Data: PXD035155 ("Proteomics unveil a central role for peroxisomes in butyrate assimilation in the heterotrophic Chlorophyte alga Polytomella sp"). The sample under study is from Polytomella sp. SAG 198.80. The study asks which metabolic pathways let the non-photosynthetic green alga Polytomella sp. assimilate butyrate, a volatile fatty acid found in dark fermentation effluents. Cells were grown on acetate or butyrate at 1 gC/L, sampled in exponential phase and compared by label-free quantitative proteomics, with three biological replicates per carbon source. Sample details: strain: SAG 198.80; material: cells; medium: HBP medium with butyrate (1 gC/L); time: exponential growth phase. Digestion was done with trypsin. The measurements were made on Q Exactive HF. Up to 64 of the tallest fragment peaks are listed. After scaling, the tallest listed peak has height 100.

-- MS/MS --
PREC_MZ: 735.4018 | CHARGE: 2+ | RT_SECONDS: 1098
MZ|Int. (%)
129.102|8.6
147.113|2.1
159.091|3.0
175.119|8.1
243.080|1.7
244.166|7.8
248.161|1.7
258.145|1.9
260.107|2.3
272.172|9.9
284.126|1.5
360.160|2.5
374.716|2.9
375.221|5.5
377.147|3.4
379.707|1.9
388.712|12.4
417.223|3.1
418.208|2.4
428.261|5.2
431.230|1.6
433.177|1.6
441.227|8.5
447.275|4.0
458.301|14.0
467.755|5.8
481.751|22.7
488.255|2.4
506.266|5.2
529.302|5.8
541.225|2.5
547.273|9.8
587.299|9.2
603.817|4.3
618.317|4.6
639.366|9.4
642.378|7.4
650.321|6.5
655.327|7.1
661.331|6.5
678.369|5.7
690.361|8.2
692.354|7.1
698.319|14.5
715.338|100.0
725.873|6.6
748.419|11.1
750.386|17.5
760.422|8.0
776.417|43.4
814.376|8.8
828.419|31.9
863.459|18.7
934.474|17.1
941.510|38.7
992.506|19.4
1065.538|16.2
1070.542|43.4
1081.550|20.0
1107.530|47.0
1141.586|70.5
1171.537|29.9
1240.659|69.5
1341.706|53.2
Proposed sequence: KTVAELIPAEQDR, firm
Molecular formula: C63H108N18O22
Calculated monoisotopic mass: 1468.7886 Da
Matched intensity: 48%
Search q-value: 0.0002
Precursor neutral mass: 1468.789 Da
Residues the ladder does not order: P8-E10, Q11-D12
Explained peaks: 175.119 is y1 | 418.208 is y3 | 715.338 is y6 | 828.419 is y7 | 941.510 is y8 | 1070.542 is y9 | 1141.586 is y10 | 1240.659 is y11 | 1341.706 is y12 | 529.302 is b5 | 642.378 is b6 | 698.319 is y6-17 | 541.225 is PAEQD internal